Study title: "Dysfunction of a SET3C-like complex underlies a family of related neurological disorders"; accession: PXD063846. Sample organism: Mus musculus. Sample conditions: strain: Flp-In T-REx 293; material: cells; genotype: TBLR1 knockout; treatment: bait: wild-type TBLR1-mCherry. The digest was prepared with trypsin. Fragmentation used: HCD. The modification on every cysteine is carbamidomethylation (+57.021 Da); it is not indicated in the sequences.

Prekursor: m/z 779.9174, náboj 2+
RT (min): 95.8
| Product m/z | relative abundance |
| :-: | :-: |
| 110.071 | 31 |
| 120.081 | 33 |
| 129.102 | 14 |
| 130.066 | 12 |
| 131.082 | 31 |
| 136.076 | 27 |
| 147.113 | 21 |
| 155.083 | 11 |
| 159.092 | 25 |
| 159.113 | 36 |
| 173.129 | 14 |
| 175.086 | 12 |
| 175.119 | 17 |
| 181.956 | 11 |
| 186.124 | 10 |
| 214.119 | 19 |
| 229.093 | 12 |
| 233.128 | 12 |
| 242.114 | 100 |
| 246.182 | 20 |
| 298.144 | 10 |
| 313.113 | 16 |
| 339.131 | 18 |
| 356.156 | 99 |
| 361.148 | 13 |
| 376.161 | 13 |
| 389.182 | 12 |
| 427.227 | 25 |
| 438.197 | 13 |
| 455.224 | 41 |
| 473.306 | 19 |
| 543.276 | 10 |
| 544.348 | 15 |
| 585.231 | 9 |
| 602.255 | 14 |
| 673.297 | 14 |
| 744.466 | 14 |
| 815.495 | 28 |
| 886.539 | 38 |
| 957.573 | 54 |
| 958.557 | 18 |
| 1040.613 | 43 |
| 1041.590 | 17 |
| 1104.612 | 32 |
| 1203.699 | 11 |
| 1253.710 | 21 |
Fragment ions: 129.102 y(1)-H2O; 147.113 y(1); 214.119 a(2); 242.114 b(2); 246.182 y(2); 339.131 b(3)-NH3; 356.156 b(3); 389.182 int. VM[+15.9949]AA; 427.227 a(4); 438.197 b(4)-NH3; 455.224 b(4); 473.306 y(4); 544.348 y(5); 585.231 b(5)-NH3; 602.255 b(5); 673.297 b(6); 744.466 y(7); 815.495 y(8); 886.539 y(9); 957.573 y(10); 1040.613 y(11)-CH4SO; 1104.612 y(11); 1203.699 y(12)
Proposed peptide: [+26.0157]-SQNVM[+15.9949]AAASIANIVK
How sure: likely
Precursor neutral mass: 1557.820 Da